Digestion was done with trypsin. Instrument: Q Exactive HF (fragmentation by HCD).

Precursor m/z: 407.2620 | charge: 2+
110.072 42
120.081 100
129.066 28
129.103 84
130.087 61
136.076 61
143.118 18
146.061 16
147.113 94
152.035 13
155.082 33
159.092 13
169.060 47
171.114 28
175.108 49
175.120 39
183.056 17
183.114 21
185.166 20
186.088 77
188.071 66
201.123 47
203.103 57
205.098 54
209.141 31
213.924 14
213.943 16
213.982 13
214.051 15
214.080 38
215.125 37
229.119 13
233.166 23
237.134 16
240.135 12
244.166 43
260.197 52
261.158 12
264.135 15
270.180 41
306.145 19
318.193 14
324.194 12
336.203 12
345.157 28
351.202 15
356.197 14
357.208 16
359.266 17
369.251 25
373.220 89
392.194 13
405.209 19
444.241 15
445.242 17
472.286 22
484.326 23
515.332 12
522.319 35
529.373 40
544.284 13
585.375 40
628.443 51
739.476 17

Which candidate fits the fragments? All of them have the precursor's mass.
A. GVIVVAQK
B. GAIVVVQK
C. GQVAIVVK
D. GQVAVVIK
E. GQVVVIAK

D. The matched b and y ions number 3 for A, 2 for B, 5 for C, 7 for D and 4 for E.

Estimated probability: 0.99
Fragment ions:
y1-H2O: 129.103
y1-NH3: 130.087
y1: 147.113
b2-NH3: 169.060
b2: 186.088
y2: 260.197
int VAV: 270.180
b4: 356.197
y3: 359.266
int VAVV: 369.251
y5: 529.373
y6: 628.443
y7-NH3: 739.476